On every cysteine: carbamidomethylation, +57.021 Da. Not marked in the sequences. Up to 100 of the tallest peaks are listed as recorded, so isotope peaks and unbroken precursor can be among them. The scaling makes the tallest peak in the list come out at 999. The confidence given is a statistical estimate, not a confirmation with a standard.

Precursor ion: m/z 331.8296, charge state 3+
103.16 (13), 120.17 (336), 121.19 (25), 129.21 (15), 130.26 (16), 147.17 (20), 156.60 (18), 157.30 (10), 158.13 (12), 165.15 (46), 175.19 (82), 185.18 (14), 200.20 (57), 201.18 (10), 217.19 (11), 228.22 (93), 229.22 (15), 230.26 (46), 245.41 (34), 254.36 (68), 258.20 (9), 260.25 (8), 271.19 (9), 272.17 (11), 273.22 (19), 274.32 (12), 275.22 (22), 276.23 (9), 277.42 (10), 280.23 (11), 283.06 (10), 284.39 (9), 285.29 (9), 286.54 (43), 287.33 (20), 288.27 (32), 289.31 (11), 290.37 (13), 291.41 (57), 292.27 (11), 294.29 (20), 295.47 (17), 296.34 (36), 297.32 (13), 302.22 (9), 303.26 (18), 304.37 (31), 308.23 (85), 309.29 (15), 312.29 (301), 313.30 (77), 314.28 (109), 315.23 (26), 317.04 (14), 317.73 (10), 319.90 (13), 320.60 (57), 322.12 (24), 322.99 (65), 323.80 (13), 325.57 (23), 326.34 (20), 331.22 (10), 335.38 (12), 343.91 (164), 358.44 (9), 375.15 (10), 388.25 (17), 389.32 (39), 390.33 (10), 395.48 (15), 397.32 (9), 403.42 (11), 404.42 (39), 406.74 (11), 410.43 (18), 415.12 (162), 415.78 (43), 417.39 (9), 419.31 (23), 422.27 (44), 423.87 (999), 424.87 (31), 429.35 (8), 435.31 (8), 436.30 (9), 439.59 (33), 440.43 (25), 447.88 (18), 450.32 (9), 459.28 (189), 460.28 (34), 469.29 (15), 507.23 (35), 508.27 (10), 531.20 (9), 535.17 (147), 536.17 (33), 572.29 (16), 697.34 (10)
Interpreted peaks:
175.19: y1 +R
312.29: y2 +H
459.28: y3 +F
343.91: y5^2 +NI
423.87: y6^2 +C
308.23: b2 +FC
422.27: b3 +N
535.17: b4 +I
120.17: imm F
460.28: y3 M+1
536.17: b4 M+1
Leading candidate: FCNIFHR
Est. probability: 99%
Modified residues: only the fixed ones; Formula: C45H64N14O10S; Theoretical neutral mass: 992.4651 Da; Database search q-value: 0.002; Observed mass: 992.467 Da

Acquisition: Sample origin: Magallana gigas. Sample details: material: gill mitochondria; extract: phosphoprotein-enriched mitochondrial proteins. Proteins were cut into peptides with trypsin. Low-resolution MS/MS; allow 0.5 m/z on fragment masses.